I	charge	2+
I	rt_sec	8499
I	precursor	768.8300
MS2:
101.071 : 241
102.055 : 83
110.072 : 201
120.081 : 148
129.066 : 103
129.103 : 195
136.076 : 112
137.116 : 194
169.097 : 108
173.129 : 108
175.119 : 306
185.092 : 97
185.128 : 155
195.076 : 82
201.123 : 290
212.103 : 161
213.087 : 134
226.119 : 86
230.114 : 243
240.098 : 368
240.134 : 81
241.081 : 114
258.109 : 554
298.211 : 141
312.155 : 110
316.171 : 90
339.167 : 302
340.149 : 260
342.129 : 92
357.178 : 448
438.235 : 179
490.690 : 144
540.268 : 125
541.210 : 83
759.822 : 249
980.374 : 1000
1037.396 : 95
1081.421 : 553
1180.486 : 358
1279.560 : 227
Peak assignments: 175.119 = y1, 980.374 = y8, 490.690 = y8++, 1081.421 = y9, 541.210 = y9++, 1180.486 = y10, 1279.560 = y11, 258.109 = b2, 357.178 = b3, 240.098 = b2-H2O, 241.081 = b2-NH3, 339.167 = b3-H2O, 340.149 = b3-NH3, 438.235 = b4-H2O, 540.268 = b5-NH3, 101.071 = a1, 230.114 = a2, 759.822 = precursor-H2O++, 173.129 = internal-VT-CO, 185.092 = internal-PD-CO, 201.123 = internal-VT, 213.087 = internal-PD, 102.055 = immonium E
Call: QEVVTPDNMC(cam)MGR (0.90)
Precursor error: -5.0 ppm; Intensity explained: 75%; Bonds covered: 5 of 12; Neutral mass: 1535.645 Da; Residues whose order the peaks leave open: Q1-E2, P6-G12

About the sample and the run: Species of origin: Homo sapiens. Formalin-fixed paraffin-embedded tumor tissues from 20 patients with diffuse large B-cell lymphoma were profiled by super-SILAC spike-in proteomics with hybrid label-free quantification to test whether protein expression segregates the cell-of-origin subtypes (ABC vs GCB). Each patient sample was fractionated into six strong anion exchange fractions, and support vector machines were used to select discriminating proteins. Sample details: material: formalin-fixed paraffin-embedded tumor tissue; clinical group: diffuse large B-cell lymphoma; mixed: patient tumor and super-SILAC cell line standard; extract: tryptic peptides, strong anion exchange fractionation. The proteins were cleaved with trypsin. Fragmentation | HCD.